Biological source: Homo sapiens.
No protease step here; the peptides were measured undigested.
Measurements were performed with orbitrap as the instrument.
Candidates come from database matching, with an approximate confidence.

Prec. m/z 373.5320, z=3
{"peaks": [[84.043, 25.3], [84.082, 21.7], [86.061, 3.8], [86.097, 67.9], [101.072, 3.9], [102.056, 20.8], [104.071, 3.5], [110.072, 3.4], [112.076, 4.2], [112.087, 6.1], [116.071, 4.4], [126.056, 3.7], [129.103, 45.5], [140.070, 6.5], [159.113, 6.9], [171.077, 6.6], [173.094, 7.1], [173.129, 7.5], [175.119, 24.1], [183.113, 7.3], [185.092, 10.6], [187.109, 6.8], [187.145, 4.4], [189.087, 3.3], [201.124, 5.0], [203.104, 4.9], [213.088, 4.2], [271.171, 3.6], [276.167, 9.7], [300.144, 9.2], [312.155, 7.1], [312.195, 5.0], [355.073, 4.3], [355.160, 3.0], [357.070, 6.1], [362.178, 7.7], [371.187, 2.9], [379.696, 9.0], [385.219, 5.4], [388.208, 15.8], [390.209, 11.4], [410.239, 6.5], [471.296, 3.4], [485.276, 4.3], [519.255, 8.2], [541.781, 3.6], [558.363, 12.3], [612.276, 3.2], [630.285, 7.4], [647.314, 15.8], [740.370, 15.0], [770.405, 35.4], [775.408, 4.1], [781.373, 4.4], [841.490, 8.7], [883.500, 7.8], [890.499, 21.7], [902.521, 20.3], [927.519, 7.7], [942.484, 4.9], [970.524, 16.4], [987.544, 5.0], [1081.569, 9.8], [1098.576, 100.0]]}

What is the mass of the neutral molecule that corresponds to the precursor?
Multiplying (m/z − 1.00728) by 3 gives a neutral mass of 1117.574 Da.

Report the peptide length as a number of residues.
Residue count: 9.

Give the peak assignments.
175.12 -> y1, 276.17 -> y2, 390.21 -> y3, 519.26 -> y4, 647.31 -> y5, 775.41 -> y6, 388.21 -> y6++, 630.29 -> y5-NH3, 379.70 -> y6-NH3++, 213.09 -> b2-H2O, 102.06 -> a1, 203.10 -> a2, 471.30 -> int TIKQ, 84.04 -> immonium E-H2O, 84.08 -> immonium K-NH3, 86.10 -> immonium L/I, 101.07 -> immonium Q, 112.09 -> immonium R-NH3

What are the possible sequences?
{"ETIKQENTR": "very strong"}

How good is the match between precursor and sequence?
Theoretical m/z = 373.5315, thus error = +1.3 ppm.

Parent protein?
Kinetochore protein NDC80 homolog (NDC80, O14777), residues 343 to 351.

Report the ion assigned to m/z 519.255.
You are looking at y4 at m/z 519.255, which corresponds to the last 4 residues (ENTR), charge 1+.

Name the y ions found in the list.
y1, y2, y3, y4, y5 and y6.